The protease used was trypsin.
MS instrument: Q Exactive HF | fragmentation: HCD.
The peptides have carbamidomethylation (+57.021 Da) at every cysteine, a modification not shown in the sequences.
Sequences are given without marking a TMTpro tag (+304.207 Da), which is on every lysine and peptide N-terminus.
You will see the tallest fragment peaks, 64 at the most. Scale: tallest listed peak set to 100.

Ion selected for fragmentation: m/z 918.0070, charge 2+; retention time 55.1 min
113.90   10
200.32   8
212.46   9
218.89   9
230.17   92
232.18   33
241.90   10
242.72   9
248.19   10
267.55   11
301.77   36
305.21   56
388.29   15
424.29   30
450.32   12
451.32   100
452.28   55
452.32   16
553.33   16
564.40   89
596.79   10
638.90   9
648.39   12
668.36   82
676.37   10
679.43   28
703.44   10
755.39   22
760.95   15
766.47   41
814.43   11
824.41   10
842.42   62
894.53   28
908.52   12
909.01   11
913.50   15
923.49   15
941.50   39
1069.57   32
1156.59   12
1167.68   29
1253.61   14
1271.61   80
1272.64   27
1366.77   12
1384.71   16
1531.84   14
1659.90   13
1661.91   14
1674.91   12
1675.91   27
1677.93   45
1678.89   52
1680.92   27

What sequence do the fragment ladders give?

The neutral mass calculated from the precursor m/z 918.0070 and charge 2+ is 1833.999 Da.

From the C-terminus, the y series, with water plus one proton (19.018) as its origin:
y1 451.32: +432.30 = K(+304.21)
y2 564.40: +113.08 = L/I
y3 679.43: +115.03 = D
y4 766.47: +87.04 = S
y5 894.53: +128.06 = Q
y(n) 1167.68: +273.15 = a gap, not read here
Taking the last y ion from MH+ leaves 667.33 = a gap, not read here

b ladder as read from the N-terminus, with a proton (1.007) as the base:
b1 452.28: +451.27 = F with the terminal +304.21
b2 553.33: +101.05 = T
b3 668.36: +115.03 = D
b4 755.39: +87.03 = S
b5 842.42: +87.03 = S
b6 941.50: +99.08 = V
b7 1069.57: +128.07 = Q
b8 1156.59: +87.02 = S
b9 1271.61: +115.02 = D
b10 1384.71: +113.10 = L/I
How far from the last b ion to MH+ minus water? 432.29 = K(+304.21)

Assigned peptide FTDSSVQSDIK, theoretical mass 1833.997 Da. The mass differences alone cannot distinguish L from I.

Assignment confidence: 99%
Ion assignments: 451.32 is y1 +K, 564.40 is y2 +I, 679.43 is y3 +D, 766.47 is y4 +S, 894.53 is y5 +Q, 1167.68 is y8 +SSV, 452.28 is b1 +F, 553.33 is b2 +T, 668.36 is b3 +D, 755.39 is b4 +S, 842.42 is b5 +S, 941.50 is b6 +V, 1069.57 is b7 +Q, 1156.59 is b8 +S, 1271.61 is b9 +D, 1384.71 is b10 +I, 824.41 is b5-H2O, 923.49 is b6-H2O, 1253.61 is b9-H2O, 424.29 is a1, 814.43 is a5, 913.50 is a6, 909.01 is prec-H2O^2+, 305.21 is whole tag